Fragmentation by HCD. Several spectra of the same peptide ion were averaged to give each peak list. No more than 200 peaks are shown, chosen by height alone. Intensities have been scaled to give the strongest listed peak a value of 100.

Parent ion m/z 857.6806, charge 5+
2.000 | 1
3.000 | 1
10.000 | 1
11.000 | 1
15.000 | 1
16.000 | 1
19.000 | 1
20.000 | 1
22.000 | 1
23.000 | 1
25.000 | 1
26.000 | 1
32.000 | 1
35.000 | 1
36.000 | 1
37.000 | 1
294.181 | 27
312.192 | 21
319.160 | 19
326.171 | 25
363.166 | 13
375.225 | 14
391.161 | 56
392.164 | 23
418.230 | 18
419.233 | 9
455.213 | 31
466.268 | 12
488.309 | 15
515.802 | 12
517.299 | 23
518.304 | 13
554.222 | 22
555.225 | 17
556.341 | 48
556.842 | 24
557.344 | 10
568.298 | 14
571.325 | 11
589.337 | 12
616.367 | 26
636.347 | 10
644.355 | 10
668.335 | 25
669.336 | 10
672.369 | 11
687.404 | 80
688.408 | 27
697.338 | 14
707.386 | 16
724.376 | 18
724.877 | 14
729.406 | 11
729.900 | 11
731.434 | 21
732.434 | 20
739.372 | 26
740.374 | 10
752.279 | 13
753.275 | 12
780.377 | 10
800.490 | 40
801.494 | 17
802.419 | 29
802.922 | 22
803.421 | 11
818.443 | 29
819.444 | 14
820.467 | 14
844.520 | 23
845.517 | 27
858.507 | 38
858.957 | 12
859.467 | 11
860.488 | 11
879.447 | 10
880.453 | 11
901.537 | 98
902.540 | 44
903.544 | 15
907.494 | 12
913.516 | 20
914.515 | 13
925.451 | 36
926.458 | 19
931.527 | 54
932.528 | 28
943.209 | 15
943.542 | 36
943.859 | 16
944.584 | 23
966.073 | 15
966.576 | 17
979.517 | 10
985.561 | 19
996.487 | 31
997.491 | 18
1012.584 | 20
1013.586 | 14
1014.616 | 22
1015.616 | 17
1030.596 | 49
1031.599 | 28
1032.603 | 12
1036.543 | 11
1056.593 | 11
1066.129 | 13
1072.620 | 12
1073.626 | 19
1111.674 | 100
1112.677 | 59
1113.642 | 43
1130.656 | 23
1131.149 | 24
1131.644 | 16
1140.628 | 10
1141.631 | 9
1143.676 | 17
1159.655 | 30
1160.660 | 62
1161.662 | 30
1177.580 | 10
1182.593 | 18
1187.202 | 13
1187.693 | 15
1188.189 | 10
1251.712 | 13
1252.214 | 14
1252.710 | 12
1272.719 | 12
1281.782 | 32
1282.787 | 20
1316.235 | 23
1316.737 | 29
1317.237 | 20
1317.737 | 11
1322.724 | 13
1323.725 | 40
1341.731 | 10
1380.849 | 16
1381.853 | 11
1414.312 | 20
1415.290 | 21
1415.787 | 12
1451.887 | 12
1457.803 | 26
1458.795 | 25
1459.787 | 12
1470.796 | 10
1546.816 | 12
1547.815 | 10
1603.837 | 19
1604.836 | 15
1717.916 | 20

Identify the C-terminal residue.
K, that is, lysine.

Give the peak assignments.
- y3 +DIK, 375.225
- y4 +L, 488.309
- y5 +Q, 616.367
- y6 +A, 687.404
- y7 +L, 800.490
- y8 +T, 901.537
- y9 +I, 1014.616
- y10 +P, 1111.674
- y10²⁺, 556.341
- y12 +GL, 1281.782
- y13 +V, 1380.849
- y14 +A, 1451.887
- y19²⁺, 966.073
- y21²⁺ +TV, 1066.129
- y22²⁺ +E, 1130.656
- y23²⁺ +I, 1187.202
- y24²⁺ +E, 1251.712
- y25²⁺ +E, 1316.235
- y27³⁺ +PV, 943.209
- b6, 589.337
- b8 +TQ, 818.443
- b9 +L, 931.527
- b10 +V, 1030.596
- b11 +L, 1143.676
- b12 +E, 1272.719
- b14 +NA, 1457.803
- b6-H2O, 571.325
- b7-H2O, 672.369
- b9-H2O, 913.516
- b10-H2O, 1012.584
- a9, 903.544
- int PIT-H2O, 294.181
- int PIT, 312.192
- int PVE, 326.171
- int FGTL, 419.233
- int PVEE, 455.213
- int PVEEI, 568.298
- int PVEEIE, 697.338
- y10²⁺ M+1, 556.842
- y10²⁺ M+2, 557.344
- y6 M+1, 688.408
- y7 M+1, 801.494
- b8 M+1, 819.444
- y8 M+1, 902.540
- b9-H2O M+1, 914.515
- b9 M+1, 932.528
- y27³⁺ M+1, 943.542
- y19²⁺ M+1, 966.576
- b10-H2O M+1, 1013.586
- y9 M+1, 1015.616
- b10 M+1, 1031.599
- b10 M+2, 1032.603
- y10 M+1, 1112.677
- y22²⁺ M+1, 1131.149
- y22²⁺ M+2, 1131.644
- y23²⁺ M+1, 1187.693
- y23²⁺ M+2, 1188.189
- y24²⁺ M+1, 1252.214
- y24²⁺ M+2, 1252.710
- y12 M+1, 1282.787
- y25²⁺ M+1, 1316.737
- y25²⁺ M+2, 1317.237
- y25²⁺ M+3, 1317.737
- y13 M+1, 1381.853
- b14 M+1, 1458.795
- b14 M+2, 1459.787

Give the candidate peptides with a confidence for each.
VAFGTLTQLVLENAPVEEIETVAALSHAVGLPITLAQLDIK
Confidence in the match: very strong
Alternative assignments: nothing close

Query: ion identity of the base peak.
m/z 1111.674 corresponds to y10, i.e. the last 10 residues (PITLAQLDIK), charge 1+.

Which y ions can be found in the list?
y3, y4, y5, y6, y7, y8, y9, y10, y12, y13, y14, y19, y21, y22, y23, y24, y25 and y27.

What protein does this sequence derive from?
Glycerol dehydrogenase (gldA, P0A9S5), residues 275 to 315.

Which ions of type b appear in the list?
b6, b8, b9, b10, b11, b12 and b14.